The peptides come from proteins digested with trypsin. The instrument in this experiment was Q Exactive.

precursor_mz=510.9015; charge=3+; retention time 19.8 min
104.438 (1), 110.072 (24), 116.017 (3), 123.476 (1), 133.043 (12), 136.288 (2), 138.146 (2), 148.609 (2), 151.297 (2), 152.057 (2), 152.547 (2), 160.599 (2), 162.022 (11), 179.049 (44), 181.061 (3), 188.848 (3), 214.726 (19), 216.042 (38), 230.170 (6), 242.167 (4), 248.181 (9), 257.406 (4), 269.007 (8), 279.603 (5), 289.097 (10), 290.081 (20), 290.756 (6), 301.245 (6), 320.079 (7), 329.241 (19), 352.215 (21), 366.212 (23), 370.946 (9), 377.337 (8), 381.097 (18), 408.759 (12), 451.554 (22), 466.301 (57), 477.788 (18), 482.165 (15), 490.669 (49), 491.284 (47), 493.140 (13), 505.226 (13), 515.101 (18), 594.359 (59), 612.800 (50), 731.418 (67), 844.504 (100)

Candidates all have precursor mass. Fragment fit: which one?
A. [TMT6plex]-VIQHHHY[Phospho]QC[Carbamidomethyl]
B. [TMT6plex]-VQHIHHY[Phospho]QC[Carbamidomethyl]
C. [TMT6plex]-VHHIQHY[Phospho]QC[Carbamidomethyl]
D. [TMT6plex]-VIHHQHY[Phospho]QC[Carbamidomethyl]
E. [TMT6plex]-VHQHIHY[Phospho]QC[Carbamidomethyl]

Select E ([TMT6plex]-VHQHIHY[Phospho]QC[Carbamidomethyl]).

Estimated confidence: 0.99
Peak labels:
179.049 → y1
329.241 → b1
466.301 → b2
594.359 → b3
731.418 → b4
366.212 → b4^2
844.504 → b5
491.284 → b6^2
612.800 → b7^2
289.097 → y2-H2O
290.081 → y2-NH3
301.245 → a1
505.226 → p-NH3^3
381.097 → internal-HY[Phospho]
110.072 → Imm-H
133.043 → Imm-C(cam)
216.042 → Imm-Y(ph)
230.170 → intact tag